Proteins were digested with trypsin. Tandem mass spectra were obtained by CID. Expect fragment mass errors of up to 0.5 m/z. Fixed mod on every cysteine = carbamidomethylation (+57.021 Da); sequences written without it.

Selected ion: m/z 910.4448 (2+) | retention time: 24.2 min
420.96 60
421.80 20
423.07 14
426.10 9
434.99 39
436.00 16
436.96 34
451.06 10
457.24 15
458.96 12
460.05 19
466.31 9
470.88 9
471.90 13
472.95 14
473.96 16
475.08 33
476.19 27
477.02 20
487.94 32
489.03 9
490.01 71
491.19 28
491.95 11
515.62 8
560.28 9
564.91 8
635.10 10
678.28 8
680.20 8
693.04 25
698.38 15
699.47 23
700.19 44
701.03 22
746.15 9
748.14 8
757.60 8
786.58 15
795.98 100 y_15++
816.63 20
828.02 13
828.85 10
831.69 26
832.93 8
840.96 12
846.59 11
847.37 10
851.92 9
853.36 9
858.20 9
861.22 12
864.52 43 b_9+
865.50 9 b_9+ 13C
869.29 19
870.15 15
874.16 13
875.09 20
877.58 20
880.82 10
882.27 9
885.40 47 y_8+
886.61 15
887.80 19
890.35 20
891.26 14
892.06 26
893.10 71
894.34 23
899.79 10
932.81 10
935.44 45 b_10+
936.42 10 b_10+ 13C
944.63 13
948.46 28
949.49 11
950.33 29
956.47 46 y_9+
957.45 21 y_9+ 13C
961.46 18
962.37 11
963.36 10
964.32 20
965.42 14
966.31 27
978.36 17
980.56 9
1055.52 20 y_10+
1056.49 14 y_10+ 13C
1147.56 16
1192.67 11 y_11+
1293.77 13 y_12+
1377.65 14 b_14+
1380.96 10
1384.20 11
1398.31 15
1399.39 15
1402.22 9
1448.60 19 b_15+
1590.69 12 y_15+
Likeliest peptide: SAAPAETHVAPSEEAPQK
How sure: high, 99%
Molecular formula: C77H122N22O29
Precursor mass error: +0.1 ppm
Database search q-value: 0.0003
Measured neutral mass: 1818.875 Da
Residues the ladder does not order: S1-A3, P4-E6, P11-E14, P16-K18